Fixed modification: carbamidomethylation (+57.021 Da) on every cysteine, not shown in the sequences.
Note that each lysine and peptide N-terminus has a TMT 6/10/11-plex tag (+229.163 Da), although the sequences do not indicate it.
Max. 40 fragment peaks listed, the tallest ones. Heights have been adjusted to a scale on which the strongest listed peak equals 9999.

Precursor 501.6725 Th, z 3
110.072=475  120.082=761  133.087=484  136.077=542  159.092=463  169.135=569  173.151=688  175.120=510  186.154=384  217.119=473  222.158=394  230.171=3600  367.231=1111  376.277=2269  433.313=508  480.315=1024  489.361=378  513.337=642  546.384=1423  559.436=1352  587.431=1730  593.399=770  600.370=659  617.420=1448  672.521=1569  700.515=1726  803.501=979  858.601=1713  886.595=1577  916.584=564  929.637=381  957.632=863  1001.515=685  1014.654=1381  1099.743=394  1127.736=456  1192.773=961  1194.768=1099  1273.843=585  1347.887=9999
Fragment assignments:
imm. W	159.092
intact tag	230.171
y1	376.277
y2	489.361
y3	546.384
y6-NH3++	593.399
b3	600.370
a4	929.637
b4	957.632
b5	1014.654
a6	1099.743
b6	1127.736
Leading candidate: ALWKGLK
Certainty: good, 90%
Modifications: only the fixed ones; Monoisotopic mass: 1501.9953 Da; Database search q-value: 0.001; Taxon: Cupriavidus necator; Neutral mass: 1501.996 Da

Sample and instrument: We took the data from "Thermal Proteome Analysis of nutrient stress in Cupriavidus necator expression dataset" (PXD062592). Taxonomy: Cupriavidus necator H16. Experimental condition: strain: H16; material: cells. Proteolytic enzyme: trypsin. Tandem mass spectra were obtained on Q Exactive. Peaks come from MaxQuant's processed lists, in which most multiply charged fragments are given as 1+.